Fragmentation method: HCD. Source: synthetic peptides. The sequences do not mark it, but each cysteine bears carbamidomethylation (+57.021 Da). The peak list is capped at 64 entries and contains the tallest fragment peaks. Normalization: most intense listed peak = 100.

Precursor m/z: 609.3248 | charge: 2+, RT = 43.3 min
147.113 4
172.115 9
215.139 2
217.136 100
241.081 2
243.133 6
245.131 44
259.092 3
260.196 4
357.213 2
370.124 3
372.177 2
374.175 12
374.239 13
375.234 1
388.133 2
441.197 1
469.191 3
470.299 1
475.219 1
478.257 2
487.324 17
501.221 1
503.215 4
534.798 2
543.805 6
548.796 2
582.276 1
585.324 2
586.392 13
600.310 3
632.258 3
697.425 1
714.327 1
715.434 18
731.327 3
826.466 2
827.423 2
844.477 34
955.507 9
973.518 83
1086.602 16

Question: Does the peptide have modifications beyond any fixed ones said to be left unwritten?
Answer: No.

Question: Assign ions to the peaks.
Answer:
147.113 → y1
260.196 → y2
374.239 → y3
487.324 → y4
586.392 → y5
715.434 → y6
844.477 → y7
973.518 → y8
1086.602 → y9
543.805 → y9++
245.131 → b2
374.175 → b3
503.215 → b4
632.258 → b5
731.327 → b6
357.213 → y3-NH3
470.299 → y4-NH3
697.425 → y6-H2O
826.466 → y7-H2O
955.507 → y8-H2O
478.257 → y8-H2O++
534.798 → y9-H2O++
217.136 → a2
475.219 → a4
215.139 → internal LE-CO
241.081 → internal EE-H2O
243.133 → internal LE
259.092 → internal EE
370.124 → internal EEE-H2O
372.177 → internal LEE
388.133 → internal EEE
501.221 → internal LEEE

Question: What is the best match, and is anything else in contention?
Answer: MLEEEVLNLK - 0.99

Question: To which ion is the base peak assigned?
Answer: m/z 217.136 is identified as a2, representing the first 2 residues (ML), charge 1+, minus CO.

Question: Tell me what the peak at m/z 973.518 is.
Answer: m/z: 973.518 | Ion: y8 | Description: the last 8 residues (EEEVLNLK), charge 1+